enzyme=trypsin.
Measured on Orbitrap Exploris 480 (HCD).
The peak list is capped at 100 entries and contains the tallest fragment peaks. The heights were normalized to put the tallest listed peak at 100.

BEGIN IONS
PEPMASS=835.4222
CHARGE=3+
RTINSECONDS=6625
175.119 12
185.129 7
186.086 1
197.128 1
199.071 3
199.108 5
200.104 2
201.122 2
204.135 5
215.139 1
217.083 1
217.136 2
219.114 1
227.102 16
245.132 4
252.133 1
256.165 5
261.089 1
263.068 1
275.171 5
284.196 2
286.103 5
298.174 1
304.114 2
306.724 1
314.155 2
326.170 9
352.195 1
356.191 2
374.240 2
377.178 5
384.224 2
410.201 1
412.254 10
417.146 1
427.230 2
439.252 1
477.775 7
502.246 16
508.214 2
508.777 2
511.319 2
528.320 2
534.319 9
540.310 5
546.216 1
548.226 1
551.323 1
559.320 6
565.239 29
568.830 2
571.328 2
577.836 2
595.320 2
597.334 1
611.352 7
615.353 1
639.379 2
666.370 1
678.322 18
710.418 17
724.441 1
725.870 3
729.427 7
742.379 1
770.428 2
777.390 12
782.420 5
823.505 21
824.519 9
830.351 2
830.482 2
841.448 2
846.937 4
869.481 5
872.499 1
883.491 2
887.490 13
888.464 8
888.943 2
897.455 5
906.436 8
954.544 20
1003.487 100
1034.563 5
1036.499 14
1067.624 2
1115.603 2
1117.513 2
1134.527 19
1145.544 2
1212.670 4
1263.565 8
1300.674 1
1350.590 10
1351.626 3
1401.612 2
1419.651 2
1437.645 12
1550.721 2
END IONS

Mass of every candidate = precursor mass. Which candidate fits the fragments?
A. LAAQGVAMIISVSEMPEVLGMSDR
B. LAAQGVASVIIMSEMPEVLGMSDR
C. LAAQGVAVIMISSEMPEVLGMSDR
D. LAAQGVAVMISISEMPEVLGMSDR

LAAQGVAVIMISSEMPEVLGMSDR (C). b and y ion matches: 18 for A, 17 for B, 23 for C and 21 for D.

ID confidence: 0.99
Ions assigned: 175.119 y1+, 185.129 b2+, 186.086 QG internal, 199.071 SE-H2O internal, 199.108 PE-CO internal, 200.104 AQ internal, 201.122 IS internal, 217.083 SE internal, 217.136 IM-CO internal, 227.102 PE internal, 245.132 IM internal, 256.165 b3+, 261.089 EM internal, 284.196 AVI internal, 286.103 SSE-H2O internal, 304.114 SSE internal, 326.170 PEV internal, 356.191 AQGV internal, 377.178 y3+, 384.224 b4+, 439.252 PEVL internal, 502.246 y9++, 508.214 y4+, 540.310 b6+, 565.239 y5+, 611.352 b7+, 678.322 y6+, 710.418 b8+, 777.390 y7+, 823.505 b9+, 906.436 y8+, 954.544 b10+, 1003.487 y9+, 1067.624 b11+, 1117.513 y10-NH3+, 1134.527 y10+, 1263.565 y11+, 1350.590 y12+, 1437.645 y13+, 1550.721 y14+